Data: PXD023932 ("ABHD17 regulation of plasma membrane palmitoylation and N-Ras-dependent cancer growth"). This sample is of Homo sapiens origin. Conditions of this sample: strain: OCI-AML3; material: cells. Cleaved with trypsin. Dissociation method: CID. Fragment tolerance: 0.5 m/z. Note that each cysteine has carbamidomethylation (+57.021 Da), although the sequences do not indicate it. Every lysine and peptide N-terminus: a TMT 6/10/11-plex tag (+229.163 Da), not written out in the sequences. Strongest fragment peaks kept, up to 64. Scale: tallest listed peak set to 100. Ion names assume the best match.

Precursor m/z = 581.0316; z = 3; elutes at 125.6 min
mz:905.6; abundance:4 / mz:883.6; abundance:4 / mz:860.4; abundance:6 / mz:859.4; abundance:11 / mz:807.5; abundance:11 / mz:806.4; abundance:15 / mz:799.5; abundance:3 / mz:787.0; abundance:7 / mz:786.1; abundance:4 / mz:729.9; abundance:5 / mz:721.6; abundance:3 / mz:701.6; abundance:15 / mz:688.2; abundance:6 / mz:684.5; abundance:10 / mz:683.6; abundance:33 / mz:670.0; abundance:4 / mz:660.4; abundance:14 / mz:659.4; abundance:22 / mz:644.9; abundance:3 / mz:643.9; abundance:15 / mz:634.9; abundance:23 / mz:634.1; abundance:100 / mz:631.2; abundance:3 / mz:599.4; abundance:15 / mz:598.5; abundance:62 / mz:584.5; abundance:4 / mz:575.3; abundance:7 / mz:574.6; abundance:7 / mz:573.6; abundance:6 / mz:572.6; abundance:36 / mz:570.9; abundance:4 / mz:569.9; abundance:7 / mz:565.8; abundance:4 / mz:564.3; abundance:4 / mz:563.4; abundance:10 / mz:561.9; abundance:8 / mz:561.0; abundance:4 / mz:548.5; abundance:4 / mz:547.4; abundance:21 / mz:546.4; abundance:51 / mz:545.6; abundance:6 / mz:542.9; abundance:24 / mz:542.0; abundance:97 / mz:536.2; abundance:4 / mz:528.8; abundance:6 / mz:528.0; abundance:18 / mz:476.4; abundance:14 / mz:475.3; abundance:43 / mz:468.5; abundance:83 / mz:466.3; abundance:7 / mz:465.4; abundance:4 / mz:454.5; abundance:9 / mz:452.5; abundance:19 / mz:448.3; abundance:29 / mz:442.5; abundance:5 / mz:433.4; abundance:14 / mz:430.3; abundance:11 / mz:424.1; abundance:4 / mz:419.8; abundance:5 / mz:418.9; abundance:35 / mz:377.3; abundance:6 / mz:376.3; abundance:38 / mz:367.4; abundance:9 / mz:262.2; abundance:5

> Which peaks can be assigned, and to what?
y1 +K 376.3, y2 +V 475.3, y3 +A 546.4, y4 +I 659.4, y5 +F 806.4, y6 +V 905.6, b4 721.6, b5++ +D 418.9, b6++ +V 468.5, b7++ +F 542.0, b8++ +I 598.5, b9++ +A 634.1, b10++ +V 683.6, y1 iso1 377.3, y2 iso1 476.4, y3 iso1 547.4

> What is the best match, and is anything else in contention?
LQLHDVFIAVK, 99%

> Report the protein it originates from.
Beta-1,3-N-acetylglucosaminyltransferase manic fringe (MFNG, O00587), residues 51 to 61.

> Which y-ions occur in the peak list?
y1, y2, y3, y4, y5 and y6.

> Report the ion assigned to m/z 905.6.
Peak at m/z 905.6, assigned y6: the last 6 residues (VFIAVK), charge 1+.